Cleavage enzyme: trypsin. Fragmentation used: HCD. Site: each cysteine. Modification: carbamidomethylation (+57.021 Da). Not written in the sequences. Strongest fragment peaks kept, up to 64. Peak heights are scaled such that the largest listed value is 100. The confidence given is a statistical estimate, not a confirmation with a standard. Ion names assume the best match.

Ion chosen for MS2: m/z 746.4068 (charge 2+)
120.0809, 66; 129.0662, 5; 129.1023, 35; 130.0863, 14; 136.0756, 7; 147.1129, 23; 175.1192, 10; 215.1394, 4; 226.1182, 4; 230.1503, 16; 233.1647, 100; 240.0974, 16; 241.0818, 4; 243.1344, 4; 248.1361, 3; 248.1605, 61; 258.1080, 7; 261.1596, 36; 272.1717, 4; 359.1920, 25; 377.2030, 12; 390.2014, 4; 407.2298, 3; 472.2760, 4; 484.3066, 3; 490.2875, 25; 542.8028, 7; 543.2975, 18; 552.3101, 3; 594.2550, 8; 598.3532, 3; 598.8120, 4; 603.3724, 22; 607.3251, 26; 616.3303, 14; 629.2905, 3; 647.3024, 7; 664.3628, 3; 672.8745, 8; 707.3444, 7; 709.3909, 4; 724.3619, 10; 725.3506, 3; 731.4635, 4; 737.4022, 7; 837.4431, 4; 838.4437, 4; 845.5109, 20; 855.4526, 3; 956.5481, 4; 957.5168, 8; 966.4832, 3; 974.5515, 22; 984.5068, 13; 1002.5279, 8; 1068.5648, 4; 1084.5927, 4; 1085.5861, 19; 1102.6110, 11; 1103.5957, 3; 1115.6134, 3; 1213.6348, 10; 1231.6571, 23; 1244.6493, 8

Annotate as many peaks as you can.
120.0809 Imm-F, 129.1023 y1-H2O, 130.0863 y1-NH3, 147.1129 y1, 215.1394 int LE-CO, 230.1503 y2-H2O, 233.1647 a2, 240.0974 int EQ-H2O, 243.1344 int LE, 248.1605 y2, 258.1080 int EQ, 261.1596 b2, 359.1920 y3-H2O, 377.2030 y3, 390.2014 b3, 472.2760 y4-H2O, 490.2875 y4, 542.8028 y9-H2O^2, 543.2975 y9-NH3^2, 603.3724 y5, 607.3251 y10-H2O^2, 616.3303 y10^2, 629.2905 b5-H2O, 647.3024 b5, 664.3628 y11-NH3^2, 672.8745 y11^2, 731.4635 y6, 737.4022 precursor-H2O^2, 845.5109 y7, 956.5481 y8-H2O, 957.5168 y8-NH3, 974.5515 y8, 984.5068 b8-H2O, 1002.5279 b8, 1084.5927 y9-H2O, 1085.5861 y9-NH3, 1102.6110 y9, 1115.6134 b9, 1213.6348 y10-H2O, 1231.6571 y10, 1244.6493 b10

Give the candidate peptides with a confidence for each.
1. FLEQQ(+0.98)NKLLETK, probability 99%

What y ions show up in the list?
y1, y2, y3, y4, y5, y6, y7, y8, y9, y10 and y11.

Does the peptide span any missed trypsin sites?
No cut occurred after K7, so the count is 1.